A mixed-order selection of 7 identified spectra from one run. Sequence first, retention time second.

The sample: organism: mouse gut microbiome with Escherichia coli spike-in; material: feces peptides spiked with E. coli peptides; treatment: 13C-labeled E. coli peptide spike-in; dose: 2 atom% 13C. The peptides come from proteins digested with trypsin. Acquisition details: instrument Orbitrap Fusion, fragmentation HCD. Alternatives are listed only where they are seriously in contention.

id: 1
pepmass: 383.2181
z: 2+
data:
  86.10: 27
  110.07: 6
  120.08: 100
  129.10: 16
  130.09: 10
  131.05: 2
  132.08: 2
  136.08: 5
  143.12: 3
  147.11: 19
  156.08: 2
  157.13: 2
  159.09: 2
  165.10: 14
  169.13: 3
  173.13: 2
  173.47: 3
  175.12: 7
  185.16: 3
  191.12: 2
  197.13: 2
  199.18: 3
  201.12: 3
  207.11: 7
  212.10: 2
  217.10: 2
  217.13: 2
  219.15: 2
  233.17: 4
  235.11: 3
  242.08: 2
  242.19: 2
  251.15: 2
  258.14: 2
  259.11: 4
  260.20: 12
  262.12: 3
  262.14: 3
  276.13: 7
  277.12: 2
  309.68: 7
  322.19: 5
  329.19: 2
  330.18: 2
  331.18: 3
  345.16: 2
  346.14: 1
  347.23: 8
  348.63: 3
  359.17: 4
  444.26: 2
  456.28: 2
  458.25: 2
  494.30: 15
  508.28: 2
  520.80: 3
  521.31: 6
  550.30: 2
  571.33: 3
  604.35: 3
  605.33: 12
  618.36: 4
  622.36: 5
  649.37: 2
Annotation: 86.10 L/I immonium; 120.08 F immonium; 129.10 y1-H2O; 130.09 y1-NH3; 147.11 y1; 212.10 internal-PGG; 217.13 a2; 242.19 y2-H2O; 260.20 y2; 262.12 internal-GGF; 309.68 y6²⁺; 331.18 a4; 359.17 b4; 521.31 y5; 618.36 y6
Assignment: FPGGFLK
Confidence: 98%
RT (min): 38.6

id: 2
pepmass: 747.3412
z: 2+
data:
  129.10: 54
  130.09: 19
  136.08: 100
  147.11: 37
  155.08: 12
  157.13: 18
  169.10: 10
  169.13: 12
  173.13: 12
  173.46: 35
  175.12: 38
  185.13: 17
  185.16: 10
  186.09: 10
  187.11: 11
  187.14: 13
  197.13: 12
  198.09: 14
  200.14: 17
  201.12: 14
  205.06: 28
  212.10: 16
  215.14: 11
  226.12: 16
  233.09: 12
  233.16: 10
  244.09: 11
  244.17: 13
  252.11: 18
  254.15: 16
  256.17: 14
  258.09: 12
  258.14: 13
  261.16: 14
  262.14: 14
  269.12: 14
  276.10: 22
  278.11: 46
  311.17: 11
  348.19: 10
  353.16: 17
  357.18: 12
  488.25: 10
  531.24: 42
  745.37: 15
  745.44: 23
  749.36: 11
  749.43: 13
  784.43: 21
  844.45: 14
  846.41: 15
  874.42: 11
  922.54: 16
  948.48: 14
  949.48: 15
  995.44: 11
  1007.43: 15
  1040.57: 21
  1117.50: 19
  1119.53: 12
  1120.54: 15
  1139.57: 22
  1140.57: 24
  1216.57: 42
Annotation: 129.10 y1-H2O; 130.09 y1-NH3; 136.08 Y immonium; 147.11 y1; 262.14 y2; 278.11 b2; 531.24 y5; 745.37 y7; 874.42 y8; 1216.57 y11
Assignment: YNVNEETIGPDDK
Confidence: 99%
RT (min): 24.9

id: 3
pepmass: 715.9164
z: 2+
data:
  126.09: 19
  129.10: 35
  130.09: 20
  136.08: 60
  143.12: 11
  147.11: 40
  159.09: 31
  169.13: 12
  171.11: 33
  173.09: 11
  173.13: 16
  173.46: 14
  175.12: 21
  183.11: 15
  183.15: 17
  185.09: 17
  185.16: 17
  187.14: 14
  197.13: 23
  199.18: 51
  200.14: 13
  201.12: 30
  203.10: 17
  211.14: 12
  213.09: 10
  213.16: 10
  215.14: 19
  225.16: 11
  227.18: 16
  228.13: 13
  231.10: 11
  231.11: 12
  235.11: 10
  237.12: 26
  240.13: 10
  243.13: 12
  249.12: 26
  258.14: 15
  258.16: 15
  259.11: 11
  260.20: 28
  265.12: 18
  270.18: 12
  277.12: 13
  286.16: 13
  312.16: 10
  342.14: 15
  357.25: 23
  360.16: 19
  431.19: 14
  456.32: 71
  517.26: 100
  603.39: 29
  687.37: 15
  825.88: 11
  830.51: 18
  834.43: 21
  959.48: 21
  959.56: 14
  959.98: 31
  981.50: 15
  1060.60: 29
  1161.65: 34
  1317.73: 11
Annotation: 129.10 y1-H2O; 130.09 y1-NH3; 143.12 a2; 147.11 y1; 171.11 b2; 240.13 internal-GVT-H2O; 258.14 internal-GVT; 260.20 y2; 270.18 b3; 456.32 y4; 603.39 y5; 830.51 y7; 959.56 y8; 1060.60 y9; 1161.65 y10; 1317.73 y12
Assignment: IGVTTENIFPVIK
Confidence: 99%
RT (min): 63.3

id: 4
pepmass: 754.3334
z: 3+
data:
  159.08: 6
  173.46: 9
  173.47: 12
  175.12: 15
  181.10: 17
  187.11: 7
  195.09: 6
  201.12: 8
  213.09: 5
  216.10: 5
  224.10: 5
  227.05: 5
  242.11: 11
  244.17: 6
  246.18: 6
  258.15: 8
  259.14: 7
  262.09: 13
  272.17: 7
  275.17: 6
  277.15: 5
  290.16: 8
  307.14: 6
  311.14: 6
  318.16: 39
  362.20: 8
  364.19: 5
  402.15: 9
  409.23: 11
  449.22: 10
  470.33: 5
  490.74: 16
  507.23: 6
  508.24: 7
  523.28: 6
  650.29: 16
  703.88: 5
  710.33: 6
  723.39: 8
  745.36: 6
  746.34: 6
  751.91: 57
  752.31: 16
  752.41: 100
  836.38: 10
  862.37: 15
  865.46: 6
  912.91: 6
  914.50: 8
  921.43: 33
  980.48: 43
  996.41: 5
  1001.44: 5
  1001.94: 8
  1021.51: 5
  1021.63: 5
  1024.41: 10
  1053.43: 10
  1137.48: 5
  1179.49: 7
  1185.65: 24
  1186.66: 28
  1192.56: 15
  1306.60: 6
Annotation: 159.08 b2; 175.12 y1; 242.11 b3-H2O; 362.20 y6²⁺; 402.15 b4-H2O; 409.23 y3; 490.74 y8²⁺; 523.28 y4; 650.29 internal-PDVSHN; 723.39 y6; 912.91 y16-NH3²⁺; 921.43 y16²⁺; 980.48 y8; 1001.44 y17²⁺; 1001.94 y17²⁺ iso1; 1192.56 y10; 1306.60 y11
Assignment: ASTC[+57.0215]PDVSHNPDPC[+57.0215]SLNPHR
Confidence: 99%
RT (min): 18.8

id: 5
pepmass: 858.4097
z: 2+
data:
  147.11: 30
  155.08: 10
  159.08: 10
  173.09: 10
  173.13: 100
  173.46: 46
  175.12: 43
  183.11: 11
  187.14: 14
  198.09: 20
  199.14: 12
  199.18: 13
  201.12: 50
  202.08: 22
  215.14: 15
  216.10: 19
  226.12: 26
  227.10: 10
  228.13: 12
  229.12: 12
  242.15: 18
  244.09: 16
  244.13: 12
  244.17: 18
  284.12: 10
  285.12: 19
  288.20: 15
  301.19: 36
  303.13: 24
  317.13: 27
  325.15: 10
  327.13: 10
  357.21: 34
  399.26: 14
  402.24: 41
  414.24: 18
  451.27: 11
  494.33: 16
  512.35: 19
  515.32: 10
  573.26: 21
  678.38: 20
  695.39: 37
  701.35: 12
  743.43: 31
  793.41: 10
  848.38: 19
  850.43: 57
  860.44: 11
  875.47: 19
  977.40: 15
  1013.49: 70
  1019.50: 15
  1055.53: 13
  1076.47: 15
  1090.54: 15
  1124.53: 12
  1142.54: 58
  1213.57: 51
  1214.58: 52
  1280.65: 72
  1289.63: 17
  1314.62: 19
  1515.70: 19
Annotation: 147.11 y1; 155.08 internal-GP; 159.08 internal-TG; 173.09 internal-TA; 173.13 a2; 183.11 b2-H2O; 187.14 internal-IT-CO; 198.09 internal-NT-H2O; 201.12 b2; 202.08 internal-SN; 215.14 internal-IT; 216.10 internal-NT; 244.17 y2; 285.12 internal-SNT-H2O; 301.19 y3; 303.13 internal-SNT; 402.24 y4; 515.32 y5; 678.38 y6; 793.41 y7; 848.38 b8-H2O; 850.43 y8; 1013.49 y9; 1124.53 y10-H2O; 1142.54 y10; 1213.57 y11; 1214.58 y11 iso1; 1314.62 y12; 1515.70 y14
Assignment: SISNTAEYGDYITGPK
Confidence: 99%
RT (min): 40.8

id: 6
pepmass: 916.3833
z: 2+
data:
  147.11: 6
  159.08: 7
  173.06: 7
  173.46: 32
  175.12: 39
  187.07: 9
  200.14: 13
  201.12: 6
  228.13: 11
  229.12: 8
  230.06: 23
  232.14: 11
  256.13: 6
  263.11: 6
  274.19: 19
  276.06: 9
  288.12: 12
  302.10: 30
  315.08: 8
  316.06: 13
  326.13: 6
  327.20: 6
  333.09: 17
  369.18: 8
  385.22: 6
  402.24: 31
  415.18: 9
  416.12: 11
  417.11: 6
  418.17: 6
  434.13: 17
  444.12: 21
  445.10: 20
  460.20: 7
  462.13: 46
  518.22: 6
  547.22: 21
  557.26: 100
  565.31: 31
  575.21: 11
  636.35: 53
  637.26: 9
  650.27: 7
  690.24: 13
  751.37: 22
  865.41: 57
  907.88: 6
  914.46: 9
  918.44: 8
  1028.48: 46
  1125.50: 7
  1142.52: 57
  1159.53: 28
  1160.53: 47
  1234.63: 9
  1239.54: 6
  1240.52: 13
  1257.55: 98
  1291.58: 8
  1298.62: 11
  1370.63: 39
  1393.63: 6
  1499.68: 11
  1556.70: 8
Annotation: 159.08 internal-GE-CO; 173.06 internal-N[+0.9840]G; 175.12 y1; 187.07 internal-GE; 200.14 internal-QV-CO; 201.12 internal-ID-CO; 228.13 internal-QV; 229.12 internal-ID; 274.19 y2; 276.06 b2; 302.10 internal-N[+0.9840]GE; 315.08 b3-H2O; 316.06 b3-NH3; 333.09 b3; 385.22 y3-NH3; 402.24 y3; 415.18 internal-N[+0.9840]GEI; 434.13 a4; 444.12 b4-H2O; 445.10 b4-NH3; 462.13 b4; 547.22 a5; 565.31 y4; 575.21 b5; 636.35 y5; 690.24 b6; 751.37 y6; 865.41 y7; 1028.48 y8; 1125.50 y9-NH3; 1142.52 y9; 1239.54 y10-H2O; 1240.52 y10-NH3; 1257.55 y10; 1370.63 y11; 1499.68 y12; 1556.70 y13
Assignment: C[+57.0215]N[+0.9840]GEIDNYNDAYQVR
Confidence: 99%
RT (min): 35.5

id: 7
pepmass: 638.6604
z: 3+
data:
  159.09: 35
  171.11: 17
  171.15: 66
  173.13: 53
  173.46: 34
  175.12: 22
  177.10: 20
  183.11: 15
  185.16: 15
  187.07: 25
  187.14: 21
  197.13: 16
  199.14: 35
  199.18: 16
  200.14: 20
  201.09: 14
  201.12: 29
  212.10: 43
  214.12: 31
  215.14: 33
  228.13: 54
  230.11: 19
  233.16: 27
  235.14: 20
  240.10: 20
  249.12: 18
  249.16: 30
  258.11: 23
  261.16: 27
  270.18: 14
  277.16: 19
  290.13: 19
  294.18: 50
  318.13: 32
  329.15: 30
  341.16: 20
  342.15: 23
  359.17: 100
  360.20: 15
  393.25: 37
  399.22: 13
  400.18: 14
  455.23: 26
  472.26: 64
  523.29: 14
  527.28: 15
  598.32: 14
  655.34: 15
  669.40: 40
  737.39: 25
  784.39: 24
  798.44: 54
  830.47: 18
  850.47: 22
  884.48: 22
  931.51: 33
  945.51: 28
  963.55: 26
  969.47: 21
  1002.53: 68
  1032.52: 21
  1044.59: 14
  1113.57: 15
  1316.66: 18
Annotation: 171.15 a2; 197.13 y3²⁺; 199.14 b2; 240.10 internal-AGE-H2O; 258.11 internal-AGE; 270.18 b3; 277.16 y2-NH3; 294.18 y2; 329.15 internal-AEQ; 393.25 y3; 399.22 b4; 400.18 internal-AEQA; 523.29 internal-YIVF; 527.28 b5; 598.32 b6; 655.34 b7; 669.40 y5; 784.39 b8; 798.44 y6; 945.51 y7; 969.47 b10; 1002.53 y8; 1113.57 y9-NH3; 1316.66 y11
Assignment: VVAEQAGEQGFEYIVFK
Confidence: 99%
RT (min): 65.5